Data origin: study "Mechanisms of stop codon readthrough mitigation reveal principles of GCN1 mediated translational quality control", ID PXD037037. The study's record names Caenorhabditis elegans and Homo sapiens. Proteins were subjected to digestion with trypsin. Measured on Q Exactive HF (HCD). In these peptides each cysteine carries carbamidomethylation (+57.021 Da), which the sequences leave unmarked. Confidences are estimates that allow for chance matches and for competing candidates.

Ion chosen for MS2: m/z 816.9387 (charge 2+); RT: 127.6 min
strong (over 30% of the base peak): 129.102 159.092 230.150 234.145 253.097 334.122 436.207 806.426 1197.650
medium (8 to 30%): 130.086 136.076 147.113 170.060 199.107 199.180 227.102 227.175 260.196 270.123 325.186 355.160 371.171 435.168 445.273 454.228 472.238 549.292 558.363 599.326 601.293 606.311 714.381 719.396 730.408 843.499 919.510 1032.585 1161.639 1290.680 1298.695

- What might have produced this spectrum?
  [+42.0106]-ATKEELLSLGLSDSK
How sure: 0.99

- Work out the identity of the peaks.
    129.10 y1-18
  130.09 y1-17
  147.11 y1
  199.18 internal LL-28
  227.18 internal LL
  230.15 internal TK
  234.15 y2
  325.19 b3-18
  436.21 y4
  454.23 b4-18
  472.24 b4
  549.29 y5
  601.29 b5
  606.31 y6
  719.40 y7
  806.43 y8
  919.51 y9
  1032.59 y10
  1161.64 y11
  1290.68 y12

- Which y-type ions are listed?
  y1, y2, y4, y5, y6, y7, y8, y9, y10, y11 and y12.